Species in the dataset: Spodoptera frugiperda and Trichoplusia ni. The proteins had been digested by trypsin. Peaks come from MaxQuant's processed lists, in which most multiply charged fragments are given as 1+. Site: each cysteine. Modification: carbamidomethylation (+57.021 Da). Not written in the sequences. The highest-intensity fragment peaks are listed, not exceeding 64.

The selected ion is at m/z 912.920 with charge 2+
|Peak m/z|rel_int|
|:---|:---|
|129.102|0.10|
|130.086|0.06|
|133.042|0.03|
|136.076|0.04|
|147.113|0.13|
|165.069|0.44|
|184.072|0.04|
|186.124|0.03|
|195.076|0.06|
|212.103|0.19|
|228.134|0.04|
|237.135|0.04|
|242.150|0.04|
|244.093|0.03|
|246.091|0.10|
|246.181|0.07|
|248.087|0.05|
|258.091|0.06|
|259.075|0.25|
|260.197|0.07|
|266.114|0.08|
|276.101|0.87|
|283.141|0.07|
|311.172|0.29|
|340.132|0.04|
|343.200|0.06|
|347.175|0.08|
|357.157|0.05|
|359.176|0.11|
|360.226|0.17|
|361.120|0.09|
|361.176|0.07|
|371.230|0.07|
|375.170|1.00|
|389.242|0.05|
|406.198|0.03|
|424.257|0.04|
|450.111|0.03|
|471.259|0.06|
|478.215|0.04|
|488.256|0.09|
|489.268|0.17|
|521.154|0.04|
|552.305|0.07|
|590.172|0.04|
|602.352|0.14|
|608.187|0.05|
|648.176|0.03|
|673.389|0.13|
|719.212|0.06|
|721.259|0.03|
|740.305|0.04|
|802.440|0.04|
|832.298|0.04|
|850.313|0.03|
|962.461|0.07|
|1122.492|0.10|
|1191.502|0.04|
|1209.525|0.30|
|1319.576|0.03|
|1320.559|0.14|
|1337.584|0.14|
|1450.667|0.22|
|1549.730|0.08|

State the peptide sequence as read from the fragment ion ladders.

The neutral mass of the precursor (m/z 912.920, 2+) is 1823.825 Da.

y series, read from the C-terminus, starting from water plus a proton (19.018):
y1 147.113: +128.095 = K
y2 246.181: +99.068 = V
y3 360.226: +114.045 = N
y4 489.268: +129.042 = E
y5 602.352: +113.084 = L/I
y6 673.389: +71.037 = A
y8 962.461: +289.072 = a mass that would fit C(+57.02) + E
y9 1122.492: +160.031 = C(+57.02)
y10 1209.525: +87.033 = S
y11 1337.584: +128.059 = Q
y12 1450.667: +113.083 = L/I
y13 1549.730: +99.063 = V
Final y -> MH+: 275.10 = a mass that would fit M(+15.99) + Q

b series read N-terminus first; origin at a proton (1.007):
b2 276.101: +275.094 = a mass that would fit M(+15.99) + Q
b3 375.170: +99.069 = V
b4 488.256: +113.086 = L/I

The steps fix <gap 275.094>VLQSC<gap 289.072>ALENVK, where a mass stands for residues that they leave open. Leu and Ile weigh the same, so both are written L.

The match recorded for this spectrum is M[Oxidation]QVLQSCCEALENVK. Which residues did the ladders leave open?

- M[Oxidation]Q: calculated 275.094, observed 275.094
- C[Carbamidomethyl]E: calculated 289.073, observed 289.072
Whole peptide: calculated 1823.822 Da, measured 1823.825.

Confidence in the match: 99%
Interpreted peaks:
| m/z | ion |
|---|---|
| 375.170 | b3 |
| 276.101 | b2 |
| 1209.525 | y10 |
| 311.172 | b3-64 |
| 259.075 | b2-17 |
| 1450.667 | y12 |
| 212.103 | b2-64 |
| 360.226 | y3 |
| 489.268 | y4 |
| 1320.559 | y11-17 |
| 602.352 | y5 |
| 1337.584 | y11 |
| 673.389 | y6 |
| 147.113 | y1 |
| 129.102 | y1-18 |
| 1122.492 | y9 |
| 361.120 | int. CEA |
| 488.256 | b4 |
| 1549.730 | y13 |
| 347.175 | a3 |
| 962.461 | y8 |
| 246.181 | y2 |
| 258.091 | b2-18 |
| 343.200 | y3-17 |
| 471.259 | y4-18 |
| 130.086 | y1-17 |
| 357.157 | b3-18 |
| 228.134 | int. QV |
| 242.150 | int. LQ |
| 424.257 | b4-64 |
| 133.042 | imm(C(cam)) |
| 1319.576 | y11-18 |
| 450.111 | int. CCE |
| 244.093 | int. EN |